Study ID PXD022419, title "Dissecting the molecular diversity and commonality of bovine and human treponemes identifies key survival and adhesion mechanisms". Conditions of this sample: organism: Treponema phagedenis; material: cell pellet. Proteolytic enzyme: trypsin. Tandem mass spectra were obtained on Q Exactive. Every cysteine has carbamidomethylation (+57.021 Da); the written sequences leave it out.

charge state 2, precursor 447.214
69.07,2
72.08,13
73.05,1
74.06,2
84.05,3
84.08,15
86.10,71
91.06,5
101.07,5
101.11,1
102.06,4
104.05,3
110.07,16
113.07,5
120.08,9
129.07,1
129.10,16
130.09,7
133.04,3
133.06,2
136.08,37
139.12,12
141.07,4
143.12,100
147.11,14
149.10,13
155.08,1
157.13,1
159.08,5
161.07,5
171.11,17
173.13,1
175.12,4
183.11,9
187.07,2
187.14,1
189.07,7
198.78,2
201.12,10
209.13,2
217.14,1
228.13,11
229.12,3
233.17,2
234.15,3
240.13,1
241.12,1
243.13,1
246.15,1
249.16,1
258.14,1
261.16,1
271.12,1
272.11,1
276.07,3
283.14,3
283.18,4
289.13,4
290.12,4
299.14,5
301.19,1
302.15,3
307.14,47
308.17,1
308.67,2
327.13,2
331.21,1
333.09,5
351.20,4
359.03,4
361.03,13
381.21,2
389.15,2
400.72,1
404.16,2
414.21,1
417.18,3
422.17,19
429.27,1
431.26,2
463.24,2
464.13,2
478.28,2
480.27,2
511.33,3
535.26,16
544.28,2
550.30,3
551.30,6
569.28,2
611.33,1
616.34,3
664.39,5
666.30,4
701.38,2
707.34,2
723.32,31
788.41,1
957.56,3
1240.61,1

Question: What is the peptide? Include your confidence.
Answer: GIGMIDCK
Estimated confidence: very high, 99%

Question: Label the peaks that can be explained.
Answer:
K-17 immonium: 84.08
L/I immonium: 86.10
K immonium: 101.11
M immonium: 104.05
y1-18: 129.10
y1-17: 130.09
C(cam) immonium: 133.04
a2: 143.12
y1: 147.11
internal GM-28: 161.07
b2: 171.11
internal GM: 189.07
internal ID-28: 201.12
b3: 228.13
internal ID: 229.12
internal DC: 276.07
y2-18: 289.13
y2-17: 290.12
internal IGM: 302.15
y2: 307.14
internal IDC: 389.15
y3-18: 404.16
internal GMID: 417.18
y3: 422.17
y4: 535.26
b6-18: 569.28
y5: 666.30
y6: 723.32

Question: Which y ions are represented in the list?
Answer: y1, y2, y3, y4, y5 and y6.

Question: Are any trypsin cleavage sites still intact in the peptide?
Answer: No missed cleavages.

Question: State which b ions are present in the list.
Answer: b2 and b3.